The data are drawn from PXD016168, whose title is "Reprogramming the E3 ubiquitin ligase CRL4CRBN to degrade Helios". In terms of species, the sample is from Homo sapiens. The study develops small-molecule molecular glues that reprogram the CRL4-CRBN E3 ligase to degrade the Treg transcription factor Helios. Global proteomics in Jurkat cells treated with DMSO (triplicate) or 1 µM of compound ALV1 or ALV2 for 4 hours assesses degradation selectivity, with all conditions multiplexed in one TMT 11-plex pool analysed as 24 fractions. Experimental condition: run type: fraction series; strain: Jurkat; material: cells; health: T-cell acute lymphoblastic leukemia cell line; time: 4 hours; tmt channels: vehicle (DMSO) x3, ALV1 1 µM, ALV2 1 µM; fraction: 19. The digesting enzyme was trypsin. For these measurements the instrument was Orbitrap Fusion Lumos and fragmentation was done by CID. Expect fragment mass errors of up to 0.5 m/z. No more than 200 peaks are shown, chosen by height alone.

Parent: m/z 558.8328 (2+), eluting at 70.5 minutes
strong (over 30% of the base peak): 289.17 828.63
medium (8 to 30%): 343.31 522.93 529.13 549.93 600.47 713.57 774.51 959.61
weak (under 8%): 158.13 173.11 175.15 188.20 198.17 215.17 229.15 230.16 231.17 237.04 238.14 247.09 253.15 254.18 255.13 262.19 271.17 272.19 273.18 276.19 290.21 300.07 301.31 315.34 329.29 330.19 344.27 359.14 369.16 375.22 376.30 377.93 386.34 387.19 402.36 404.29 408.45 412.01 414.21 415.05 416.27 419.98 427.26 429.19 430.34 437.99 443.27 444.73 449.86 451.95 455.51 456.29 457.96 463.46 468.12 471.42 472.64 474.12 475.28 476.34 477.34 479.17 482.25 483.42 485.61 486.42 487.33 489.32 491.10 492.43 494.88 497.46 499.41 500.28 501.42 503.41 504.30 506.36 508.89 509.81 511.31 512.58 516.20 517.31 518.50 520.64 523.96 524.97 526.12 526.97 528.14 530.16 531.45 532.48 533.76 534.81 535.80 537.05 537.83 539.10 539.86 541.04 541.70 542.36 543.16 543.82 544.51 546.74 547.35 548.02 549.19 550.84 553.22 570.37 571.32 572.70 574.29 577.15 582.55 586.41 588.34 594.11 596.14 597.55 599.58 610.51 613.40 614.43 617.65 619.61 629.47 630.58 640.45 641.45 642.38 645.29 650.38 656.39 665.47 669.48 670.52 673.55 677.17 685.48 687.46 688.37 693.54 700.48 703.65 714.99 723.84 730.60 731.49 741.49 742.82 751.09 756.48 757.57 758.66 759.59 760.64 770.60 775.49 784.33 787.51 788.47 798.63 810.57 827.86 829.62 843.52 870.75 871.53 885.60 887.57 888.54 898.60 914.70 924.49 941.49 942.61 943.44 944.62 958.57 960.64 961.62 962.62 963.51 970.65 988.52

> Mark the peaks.
y1: 175.15
y3-NH3: 272.19
y3: 289.17
a1: 315.34
b1: 343.31
y4-NH3: 387.19
b2: 430.34
y5-NH3: 500.28
precursor-H2O 2+: 549.93
y6: 588.34
b4: 600.47
y7: 687.46
y7 isotope: 688.37
b5: 713.57
y8: 774.51
y8 isotope: 775.49
b6: 828.63
b6 isotope: 829.62
b7: 885.60
b8: 942.61
b8 isotope: 943.44

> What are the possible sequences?
  (tmt)-LSVALDGGR | 0.99

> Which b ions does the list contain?
b1, b2, b4, b5, b6, b7 and b8.

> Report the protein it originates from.
Centrosomal protein of 135 kDa (CEP135, Q66GS9), residues 244 to 252.

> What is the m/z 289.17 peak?
mz=289.17; ion=y3; description=the last 3 residues (GGR), charge 1+